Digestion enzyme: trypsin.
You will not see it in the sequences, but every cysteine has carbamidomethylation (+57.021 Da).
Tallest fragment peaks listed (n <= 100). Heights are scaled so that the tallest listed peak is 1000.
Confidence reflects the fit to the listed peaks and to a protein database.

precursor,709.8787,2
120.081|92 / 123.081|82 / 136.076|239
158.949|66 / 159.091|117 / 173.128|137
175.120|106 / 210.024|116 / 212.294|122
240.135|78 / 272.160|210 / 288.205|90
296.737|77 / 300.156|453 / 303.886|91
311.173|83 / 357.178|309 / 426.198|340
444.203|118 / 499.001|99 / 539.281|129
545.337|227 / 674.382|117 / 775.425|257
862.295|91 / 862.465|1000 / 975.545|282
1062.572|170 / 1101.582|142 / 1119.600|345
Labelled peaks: 175.120 (y1+ +R); 288.205 (y2+ +L); 545.337 (y5+ +TGV); 674.382 (y6+ +E); 775.425 (y7+ +T); 862.465 (y8+ +S); 975.545 (y9+ +I); 1062.572 (y10+ +S); 1119.600 (y11+ +G); 300.156 (b3+ +[Formyl]-TGI); 357.178 (b4+ +G); 444.203 (b5+ +S); 1101.582 (y11-H2O+); 426.198 (b5-H2O+); 539.281 (b6-H2O+); 272.160 (a3+)
Interpretation: [Formyl]-TGIGSISTETGVLR, 0.90
Modifications: formylation on the N-terminus; Chemical formula: C59H103N17O23; Error: +1.1 ppm; Neutral mass: 1417.743 Da; Stretches of unproven order: T1-I3, T10-V12